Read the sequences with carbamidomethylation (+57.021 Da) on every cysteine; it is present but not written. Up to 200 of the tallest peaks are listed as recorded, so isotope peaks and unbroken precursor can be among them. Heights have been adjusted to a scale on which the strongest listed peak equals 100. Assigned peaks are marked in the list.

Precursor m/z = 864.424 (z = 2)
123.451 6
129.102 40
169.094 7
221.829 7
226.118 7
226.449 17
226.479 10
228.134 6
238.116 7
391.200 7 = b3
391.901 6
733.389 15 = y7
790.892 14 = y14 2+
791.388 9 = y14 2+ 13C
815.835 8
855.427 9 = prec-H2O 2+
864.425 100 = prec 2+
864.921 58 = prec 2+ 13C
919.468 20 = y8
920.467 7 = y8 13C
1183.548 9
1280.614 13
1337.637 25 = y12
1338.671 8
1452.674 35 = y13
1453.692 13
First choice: FKDGPTYWATGETVR (fairly high, 90%)
PTMs: none
Molecular formula: C79H114N20O24
Bonds covered: 5 of 14
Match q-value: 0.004
Neutral mass: 1726.833 Da

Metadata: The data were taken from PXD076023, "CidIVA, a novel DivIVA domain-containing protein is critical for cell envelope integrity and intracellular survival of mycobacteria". The sample: organism: Mycobacterium smegmatis; material: cell lysate immunoprecipitate; treatment: anti-FLAG pull-down; time: 12 h growth. Protease used: trypsin. Acquisition: HCD on orbitrap.